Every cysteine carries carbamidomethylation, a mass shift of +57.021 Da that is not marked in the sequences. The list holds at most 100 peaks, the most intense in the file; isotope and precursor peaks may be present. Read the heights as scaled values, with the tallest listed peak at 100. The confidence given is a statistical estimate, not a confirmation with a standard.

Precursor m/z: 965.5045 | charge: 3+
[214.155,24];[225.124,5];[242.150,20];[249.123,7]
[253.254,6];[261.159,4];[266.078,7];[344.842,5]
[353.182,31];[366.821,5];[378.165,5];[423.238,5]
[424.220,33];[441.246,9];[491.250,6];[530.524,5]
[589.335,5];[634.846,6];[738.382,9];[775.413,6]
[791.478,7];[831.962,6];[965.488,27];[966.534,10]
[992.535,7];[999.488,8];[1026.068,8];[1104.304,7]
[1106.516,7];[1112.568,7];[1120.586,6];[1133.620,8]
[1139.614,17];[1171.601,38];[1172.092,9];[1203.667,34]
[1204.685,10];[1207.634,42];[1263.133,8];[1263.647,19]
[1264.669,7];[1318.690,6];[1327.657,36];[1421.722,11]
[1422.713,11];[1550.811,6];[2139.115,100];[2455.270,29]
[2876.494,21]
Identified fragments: 791.478 = y7, 1120.586 = y10, 1207.634 = y11, 1421.722 = y13, 775.413 = y14++, 831.962 = y15++, 2139.115 = y19, 1263.133 = y23++, 242.150 = b2, 441.246 = b4, 225.124 = b2-NH3, 353.182 = b3-NH3, 423.238 = b4-H2O, 424.220 = b4-NH3, 738.382 = b7-H2O, 1327.657 = b12-H2O, 214.155 = a2, 261.159 = int FI
Suggested sequence: QIQAISDPTMFIKDVSEAEGLVLYAR, 0.90
Modifications: none
Monoisotopic mass: 2893.4895 Da
Precursor error: +0.7 ppm
Cleavages seen: 10 of 25
Source protein: Ankyrin repeat, SAM and basic leucine zipper domain-containing protein 1 (NEMVEDRAFT_v1g199674, A7RNE2)
Neutral mass: 2893.492 Da
Stretches of unproven order: Q1-I2, I5-D7, P8-F11, D14-V15, E17-E19, G20-R26

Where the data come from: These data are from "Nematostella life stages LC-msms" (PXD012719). Source species: Nematostella vectensis. Digestion enzyme: trypsin. Instrument used: Q Exactive. Fragment m/z values are singly charged equivalents where a charge could be assigned, and as recorded otherwise.